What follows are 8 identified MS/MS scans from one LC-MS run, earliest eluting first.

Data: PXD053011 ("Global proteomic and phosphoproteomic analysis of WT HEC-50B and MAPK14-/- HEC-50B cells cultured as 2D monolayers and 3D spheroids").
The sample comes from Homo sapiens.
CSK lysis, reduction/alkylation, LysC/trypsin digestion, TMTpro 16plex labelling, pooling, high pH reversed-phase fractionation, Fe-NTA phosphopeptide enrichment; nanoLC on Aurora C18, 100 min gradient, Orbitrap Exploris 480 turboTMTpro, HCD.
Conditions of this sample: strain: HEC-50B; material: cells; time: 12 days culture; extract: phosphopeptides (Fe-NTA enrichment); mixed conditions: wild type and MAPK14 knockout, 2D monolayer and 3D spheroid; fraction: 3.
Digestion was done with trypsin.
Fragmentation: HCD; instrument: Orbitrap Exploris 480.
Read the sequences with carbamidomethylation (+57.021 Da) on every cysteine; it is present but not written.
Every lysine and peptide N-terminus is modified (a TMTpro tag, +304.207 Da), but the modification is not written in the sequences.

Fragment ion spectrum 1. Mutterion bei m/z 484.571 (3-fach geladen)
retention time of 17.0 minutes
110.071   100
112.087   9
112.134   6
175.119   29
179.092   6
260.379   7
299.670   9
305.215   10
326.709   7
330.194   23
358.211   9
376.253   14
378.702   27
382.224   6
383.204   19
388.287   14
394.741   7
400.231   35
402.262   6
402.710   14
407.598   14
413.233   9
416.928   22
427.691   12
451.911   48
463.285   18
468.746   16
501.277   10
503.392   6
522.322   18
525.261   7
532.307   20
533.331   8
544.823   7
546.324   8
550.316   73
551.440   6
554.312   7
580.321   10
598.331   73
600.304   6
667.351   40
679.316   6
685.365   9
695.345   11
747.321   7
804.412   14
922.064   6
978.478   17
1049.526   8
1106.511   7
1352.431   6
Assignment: ASSHS[Phospho]PTPQR (confidence 99%)
Specificity: one end was not made by the enzyme
Stretches of unproven order: H4-S5, P8-Q9
Explained peaks: immonium H = 110.071 | immonium R-NH3 = 112.087 | y1 = 175.119 | y5++ = 299.670 | whole tag = 305.215 | b1 = 376.253 | b5-H3PO4++ = 378.702 | y3-NH3 = 383.204 | y3 = 400.231 | y7-H3PO4++ = 402.710 | b5++ = 427.691 | parent-H3PO4+++ = 451.911 | b2 = 463.285 | y4 = 501.277 | a3 = 522.322 | b3-H2O = 532.307 | b3 = 550.316 | y5-H2O = 580.321 | y5 = 598.331 | y6-H3PO4 = 667.351 | y6-H2O = 747.321 | y7-H3PO4 = 804.412 | y9-H3PO4 = 978.478

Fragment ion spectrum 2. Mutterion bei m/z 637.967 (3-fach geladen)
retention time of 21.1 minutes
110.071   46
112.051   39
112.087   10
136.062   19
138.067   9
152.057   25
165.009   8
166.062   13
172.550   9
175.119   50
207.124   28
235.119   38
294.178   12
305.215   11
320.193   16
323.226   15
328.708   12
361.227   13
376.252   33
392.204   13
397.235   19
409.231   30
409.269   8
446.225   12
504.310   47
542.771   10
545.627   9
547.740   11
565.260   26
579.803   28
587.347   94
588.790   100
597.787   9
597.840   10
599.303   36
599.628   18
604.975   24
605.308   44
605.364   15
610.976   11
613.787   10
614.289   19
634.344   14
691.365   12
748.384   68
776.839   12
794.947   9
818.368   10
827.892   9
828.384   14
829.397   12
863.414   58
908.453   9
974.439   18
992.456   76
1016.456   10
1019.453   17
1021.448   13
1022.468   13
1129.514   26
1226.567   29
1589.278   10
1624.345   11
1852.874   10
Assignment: AQT[Phospho]PHEDGGPQPHR at M+1 (confidence 99%)
Stretches of unproven order: P10-Q11, P12-H13
Explained peaks: immonium H = 110.071 | immonium R-NH3 = 112.087 | y1 = 175.119 | PH-CO internal = 207.124 | PH internal = 235.119 | whole tag = 305.215 | b1 = 376.252 | y3-NH3 = 392.204 | y3 = 409.231 | b2 = 504.310 | y10++ = 565.260 | b3-H3PO4 = 587.347 | parent-H3PO4+++ = 604.975 | parent-H3PO4+++ isotope = 605.308 | y11++ = 613.787 | y11++ isotope = 614.289 | y5 = 634.344 | y6 = 691.365 | y7 = 748.384 | y8 = 863.414 | y9-H2O = 974.439 | y9 = 992.456 | y10 = 1129.514 | y11 = 1226.567

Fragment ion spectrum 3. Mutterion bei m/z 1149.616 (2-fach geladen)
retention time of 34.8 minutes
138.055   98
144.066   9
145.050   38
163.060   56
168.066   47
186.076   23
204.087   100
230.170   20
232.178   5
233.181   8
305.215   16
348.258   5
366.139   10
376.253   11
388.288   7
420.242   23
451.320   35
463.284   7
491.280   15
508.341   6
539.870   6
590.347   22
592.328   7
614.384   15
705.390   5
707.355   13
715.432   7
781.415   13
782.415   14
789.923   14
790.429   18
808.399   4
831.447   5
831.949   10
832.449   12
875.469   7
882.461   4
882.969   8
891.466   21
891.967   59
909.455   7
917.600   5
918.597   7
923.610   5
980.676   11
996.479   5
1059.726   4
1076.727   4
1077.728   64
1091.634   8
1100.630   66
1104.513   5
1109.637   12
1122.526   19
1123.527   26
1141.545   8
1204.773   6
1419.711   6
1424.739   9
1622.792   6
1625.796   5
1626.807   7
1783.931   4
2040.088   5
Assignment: ASEDTTSGS[Phospho]PPKK at M+1 (confidence 98%)
Stretches of unproven order: G8-S9, P11-K12
Explained peaks: whole tag = 305.215 | a1 = 348.258 | b1 = 376.253 | y1 = 451.320 | b2 = 463.284 | b3 = 592.328 | b4 = 707.355 | b5 = 808.399 | b6 = 909.455 | y3 = 980.676 | b7 = 996.479 | y4 = 1077.728 | b9-H3PO4 = 1122.526 | b9-H3PO4 isotope = 1123.527

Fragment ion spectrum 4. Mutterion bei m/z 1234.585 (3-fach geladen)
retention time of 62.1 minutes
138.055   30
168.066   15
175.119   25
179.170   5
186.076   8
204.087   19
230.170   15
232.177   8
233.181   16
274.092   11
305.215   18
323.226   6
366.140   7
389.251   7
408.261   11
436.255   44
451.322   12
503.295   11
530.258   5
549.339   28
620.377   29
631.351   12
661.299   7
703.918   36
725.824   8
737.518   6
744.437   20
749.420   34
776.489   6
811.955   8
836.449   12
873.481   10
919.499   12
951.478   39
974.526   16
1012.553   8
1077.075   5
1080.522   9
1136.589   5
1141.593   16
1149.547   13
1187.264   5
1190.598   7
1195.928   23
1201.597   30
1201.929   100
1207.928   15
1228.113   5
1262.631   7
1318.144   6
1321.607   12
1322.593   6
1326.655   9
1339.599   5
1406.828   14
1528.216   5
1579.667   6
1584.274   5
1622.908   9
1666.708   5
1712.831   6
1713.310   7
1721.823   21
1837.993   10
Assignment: MLAESDES[Phospho]GDEESVSQTDKTELQNTLR at M+1 (confidence 99%)
Stretches of unproven order: S8-D10, S13-V14, S15-Q16, T17-D18, T25-L26
Explained peaks: y1 = 175.119 | whole tag = 305.215 | y3 = 389.251 | a1 = 408.261 | b1 = 436.255 | y4 = 503.295 | b2 = 549.339 | b3 = 620.377 | y5 = 631.351 | y9++ = 703.918 | y6 = 744.437 | b4 = 749.420 | KTEL internal = 776.489 | y11++ = 811.955 | b5 = 836.449 | y7 = 873.481 | y13++ = 919.499 | b6 = 951.478 | y8 = 974.526 | y15++ = 1012.553 | y16++ = 1077.075 | b7 = 1080.522 | y17++ = 1141.593 | b8-H3PO4 = 1149.547 | y18-NH3++ = 1190.598 | parent-H3PO4+++ = 1201.597 | parent-H3PO4+++ isotope = 1201.929 | y21-H3PO4++ = 1326.655 | y9 = 1406.828 | b12-H3PO4 = 1579.667 | y26-H3PO4++ = 1584.274 | y11 = 1622.908 | b13-H3PO4 = 1666.708 | y13 = 1837.993

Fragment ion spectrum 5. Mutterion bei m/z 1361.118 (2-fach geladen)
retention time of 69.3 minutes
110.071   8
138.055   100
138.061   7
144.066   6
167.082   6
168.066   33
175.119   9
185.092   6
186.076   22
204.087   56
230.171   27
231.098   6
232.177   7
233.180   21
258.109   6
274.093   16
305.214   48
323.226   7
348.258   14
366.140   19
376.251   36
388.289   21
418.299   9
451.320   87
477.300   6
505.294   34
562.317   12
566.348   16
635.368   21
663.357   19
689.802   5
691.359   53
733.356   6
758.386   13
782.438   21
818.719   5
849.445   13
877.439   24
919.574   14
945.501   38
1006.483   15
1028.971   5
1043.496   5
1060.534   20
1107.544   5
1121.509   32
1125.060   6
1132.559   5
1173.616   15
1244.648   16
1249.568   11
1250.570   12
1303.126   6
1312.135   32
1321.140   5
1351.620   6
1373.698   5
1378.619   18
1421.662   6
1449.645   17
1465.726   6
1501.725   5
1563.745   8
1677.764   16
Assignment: AEGEWEDQEALDYFS[Phospho]DK at M+1 (confidence 99%)
Stretches of unproven order: L11-D12, Y13-F14
Explained peaks: QE internal = 258.109 | whole tag = 305.214 | a1 = 348.258 | b1 = 376.251 | y1 = 451.320 | a2 = 477.300 | b2 = 505.294 | b3 = 562.317 | y2 = 566.348 | y3-H3PO4 = 635.368 | b4 = 691.359 | y3 = 733.356 | y4-H3PO4 = 782.438 | a5 = 849.445 | b5 = 877.439 | y5-H3PO4 = 945.501 | b6 = 1006.483 | y6-H3PO4 = 1060.534 | b7 = 1121.509 | y7-H3PO4 = 1173.616 | y8-H3PO4 = 1244.648 | b8 = 1249.568 | b8 isotope = 1250.570 | parent-H2O++ = 1351.620 | y9-H3PO4 = 1373.698 | b9 = 1378.619 | a10 = 1421.662 | b10 = 1449.645 | b12 = 1677.764

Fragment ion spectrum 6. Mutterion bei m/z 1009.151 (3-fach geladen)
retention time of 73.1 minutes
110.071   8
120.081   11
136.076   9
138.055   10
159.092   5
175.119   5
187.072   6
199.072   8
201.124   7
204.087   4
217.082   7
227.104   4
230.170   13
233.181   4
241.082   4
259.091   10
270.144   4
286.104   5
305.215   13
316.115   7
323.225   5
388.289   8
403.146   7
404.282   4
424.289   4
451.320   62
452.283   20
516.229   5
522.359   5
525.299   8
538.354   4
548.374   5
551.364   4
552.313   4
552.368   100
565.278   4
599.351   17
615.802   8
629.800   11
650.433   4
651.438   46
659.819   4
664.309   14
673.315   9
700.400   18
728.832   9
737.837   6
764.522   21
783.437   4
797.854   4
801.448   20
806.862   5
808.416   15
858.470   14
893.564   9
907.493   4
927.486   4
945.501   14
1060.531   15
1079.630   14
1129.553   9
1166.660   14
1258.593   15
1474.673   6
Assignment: FFTTGSDS[Phospho]ESESSLSGEELVTK (confidence 98%)
Stretches of unproven order: S8-L14, G16-E17
Explained peaks: immonium F = 120.081 | GE internal = 187.072 | ES-H2O internal = 199.072 | SL internal = 201.124 | ES internal = 217.082 | EE-H2O internal = 241.082 | EE internal = 259.091 | whole tag = 305.215 | GEE internal = 316.115 | SGEE internal = 403.146 | a1 = 424.289 | y1 = 451.320 | b1 = 452.283 | y2 = 552.368 | b2 = 599.351 | y3 = 651.438 | b3 = 700.400 | y4 = 764.522 | b4-H2O = 783.437 | b4 = 801.448 | b5 = 858.470 | y5 = 893.564 | b6-H2O = 927.486 | b6 = 945.501 | b7 = 1060.531 | y7 = 1079.630 | b8-H3PO4 = 1129.553 | y8 = 1166.660 | b9-H3PO4 = 1258.593 | b11-H3PO4 = 1474.673

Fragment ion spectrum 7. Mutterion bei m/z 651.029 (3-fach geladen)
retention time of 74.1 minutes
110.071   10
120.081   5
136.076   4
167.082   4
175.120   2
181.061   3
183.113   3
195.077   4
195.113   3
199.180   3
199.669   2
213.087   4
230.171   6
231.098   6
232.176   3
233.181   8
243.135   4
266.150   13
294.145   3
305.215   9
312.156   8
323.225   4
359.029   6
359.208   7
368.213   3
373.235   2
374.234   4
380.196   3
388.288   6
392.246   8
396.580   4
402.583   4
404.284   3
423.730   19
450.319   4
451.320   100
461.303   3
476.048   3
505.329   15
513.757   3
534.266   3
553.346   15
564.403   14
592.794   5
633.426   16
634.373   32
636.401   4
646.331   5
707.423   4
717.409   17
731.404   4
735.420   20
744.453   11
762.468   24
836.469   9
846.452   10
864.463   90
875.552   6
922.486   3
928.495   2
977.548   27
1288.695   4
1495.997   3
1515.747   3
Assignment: SLETEILES[Phospho]LK at M+1 (confidence 99%)
Stretches of unproven order: L7-E8
Explained peaks: ET-H2O internal = 213.087 | ET internal = 231.098 | LE internal = 243.135 | whole tag = 305.215 | b1 = 392.246 | y1 = 451.320 | b2 = 505.329 | y2 = 564.403 | y3-H3PO4 = 633.426 | b3 = 634.373 | a4 = 707.423 | b4-H2O = 717.409 | y3 = 731.404 | b4 = 735.420 | y4-H3PO4 = 762.468 | a5 = 836.469 | b5-H2O = 846.452 | b5 = 864.463 | y5-H3PO4 = 875.552 | b6 = 977.548 | b9-H3PO4 = 1288.695

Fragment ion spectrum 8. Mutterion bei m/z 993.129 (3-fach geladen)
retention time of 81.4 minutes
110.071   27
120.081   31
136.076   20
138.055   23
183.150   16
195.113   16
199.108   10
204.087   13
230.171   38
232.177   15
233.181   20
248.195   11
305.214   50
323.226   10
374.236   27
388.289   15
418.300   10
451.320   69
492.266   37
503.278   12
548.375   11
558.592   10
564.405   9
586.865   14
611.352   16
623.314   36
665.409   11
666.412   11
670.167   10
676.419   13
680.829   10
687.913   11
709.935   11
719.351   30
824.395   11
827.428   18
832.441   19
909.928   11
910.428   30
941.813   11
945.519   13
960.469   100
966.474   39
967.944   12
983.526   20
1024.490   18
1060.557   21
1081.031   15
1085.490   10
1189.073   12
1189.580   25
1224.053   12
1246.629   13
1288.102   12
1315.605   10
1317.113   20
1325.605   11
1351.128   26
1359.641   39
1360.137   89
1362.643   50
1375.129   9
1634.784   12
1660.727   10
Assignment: S[Phospho]ESELIDELSEDFDRSECK at M+1 (confidence 90%) or SES[Phospho]ELIDELSEDFDRSECK at M+1 (confidence 10%)
The fragments leave the site open.
Stretches of unproven order: S1-D7, E8-E11, F13-D14, S16-E17
Explained peaks (first sequence): immonium F = 120.081 | whole tag = 305.214 | y1 = 451.320 | y5++ = 492.266 | b2-H3PO4 = 503.278 | y2 = 611.352 | y7++ = 623.314 | y8++ = 680.829 | b4-H3PO4 = 719.351 | y4 = 827.428 | b5-H3PO4 = 832.441 | y12++ = 909.928 | y12++ isotope = 910.428 | b6-H3PO4 = 945.519 | y5 = 983.526 | b7-H3PO4 = 1060.557 | b8-H3PO4 = 1189.580